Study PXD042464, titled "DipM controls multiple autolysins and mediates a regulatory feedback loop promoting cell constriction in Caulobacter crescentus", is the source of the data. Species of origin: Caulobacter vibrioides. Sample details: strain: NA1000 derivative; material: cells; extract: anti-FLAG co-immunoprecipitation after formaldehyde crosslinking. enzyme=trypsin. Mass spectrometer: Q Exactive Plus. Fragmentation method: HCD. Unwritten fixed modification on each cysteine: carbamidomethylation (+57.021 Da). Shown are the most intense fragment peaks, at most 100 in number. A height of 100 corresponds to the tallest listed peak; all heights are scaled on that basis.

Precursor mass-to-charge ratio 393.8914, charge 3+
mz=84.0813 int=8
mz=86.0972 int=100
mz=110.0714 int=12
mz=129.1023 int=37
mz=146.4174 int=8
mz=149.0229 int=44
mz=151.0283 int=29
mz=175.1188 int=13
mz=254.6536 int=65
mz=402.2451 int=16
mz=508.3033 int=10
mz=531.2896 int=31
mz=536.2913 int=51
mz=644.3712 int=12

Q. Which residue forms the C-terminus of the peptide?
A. R = arginine.

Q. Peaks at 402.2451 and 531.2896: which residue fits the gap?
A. Difference 129.0445, in line with glutamate (E) (residue mass 129.0426).

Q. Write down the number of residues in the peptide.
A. 9 residues.

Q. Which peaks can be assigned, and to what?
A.
175.12  y1 +R
402.25  y3 +QV
531.29  y4 +E
644.37  y5 +L
536.29  b4
86.10  immonium L/I
110.07  immonium H

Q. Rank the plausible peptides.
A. LREHLEQVR
How sure: near certain

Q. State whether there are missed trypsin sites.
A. It contains 1, located after R2.

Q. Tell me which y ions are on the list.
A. y1, y3, y4 and y5.